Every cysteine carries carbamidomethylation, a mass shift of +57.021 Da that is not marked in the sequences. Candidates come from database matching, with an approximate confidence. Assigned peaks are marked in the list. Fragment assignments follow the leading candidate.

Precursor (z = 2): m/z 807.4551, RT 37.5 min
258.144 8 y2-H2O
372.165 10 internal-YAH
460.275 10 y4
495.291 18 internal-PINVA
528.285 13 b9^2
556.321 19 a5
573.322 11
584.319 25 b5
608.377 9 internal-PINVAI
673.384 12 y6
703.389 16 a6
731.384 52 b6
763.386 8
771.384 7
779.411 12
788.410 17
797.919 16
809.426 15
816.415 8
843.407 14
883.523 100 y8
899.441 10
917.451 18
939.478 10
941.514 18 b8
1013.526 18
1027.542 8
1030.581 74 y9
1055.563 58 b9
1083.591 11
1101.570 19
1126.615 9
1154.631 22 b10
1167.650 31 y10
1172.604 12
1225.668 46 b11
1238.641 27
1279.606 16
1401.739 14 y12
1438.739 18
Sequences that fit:
  LVYAHFPINVAIEK - 99%
Formula: C78H120N18O19
Mass error: -1.3 ppm
Matched intensity: 66%
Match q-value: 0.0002
From protein: Large ribosomal subunit protein uL6 alpha-beta domain-containing protein (PPAR00522_LOCUS15896, A0A6U0XEJ6)

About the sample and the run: The sample comes from Polytomella sp. SAG 198.80. Recorded for this sample: strain: SAG 198.80; material: cells; medium: HBP medium with butyrate (1 gC/L); time: exponential growth phase. The peptides result from digestion with trypsin. Run on Q Exactive HF.